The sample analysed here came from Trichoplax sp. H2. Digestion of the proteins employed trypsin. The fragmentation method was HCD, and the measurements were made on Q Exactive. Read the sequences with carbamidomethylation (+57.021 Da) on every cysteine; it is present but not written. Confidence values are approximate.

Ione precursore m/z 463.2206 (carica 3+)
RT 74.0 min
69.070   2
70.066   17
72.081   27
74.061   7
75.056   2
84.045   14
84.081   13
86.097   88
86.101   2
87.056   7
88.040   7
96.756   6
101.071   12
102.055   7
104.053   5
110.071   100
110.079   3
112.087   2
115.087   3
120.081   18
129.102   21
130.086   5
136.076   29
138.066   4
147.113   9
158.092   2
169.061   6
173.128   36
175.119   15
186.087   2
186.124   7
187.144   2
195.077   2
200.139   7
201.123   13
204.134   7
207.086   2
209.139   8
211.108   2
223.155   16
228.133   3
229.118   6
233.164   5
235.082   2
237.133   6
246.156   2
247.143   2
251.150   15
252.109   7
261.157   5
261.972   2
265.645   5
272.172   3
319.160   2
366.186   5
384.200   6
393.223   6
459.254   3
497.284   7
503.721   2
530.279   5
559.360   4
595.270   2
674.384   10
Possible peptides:
1. HNIQDYSHFAR (99%)
Mods: none | Molecular formula: C61H86N20O18 | Monoisotopic mass: 1386.6429 Da | Share of listed intensity explained: 51% | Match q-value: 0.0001 | Protein: Low molecular weight phosphotyrosine protein phosphatase (TRIADDRAFT_51967, B3RLD4)
Annotated peaks:
imm(Q-NH3): 84.045
imm(L/I): 86.097
imm(N): 87.056
imm(D): 88.040
imm(Q): 101.071
imm(H): 110.071
imm(R-NH3): 112.087
imm(F): 120.081
imm(Y): 136.076
y1-NH3: 158.092
y1: 175.119
internal NI-CO: 200.139
internal NI: 228.133
b2-NH3: 235.082
y2: 246.156
b2: 252.109
y4²⁺: 265.645
y3: 393.223
y8-NH3²⁺: 503.721
y4: 530.279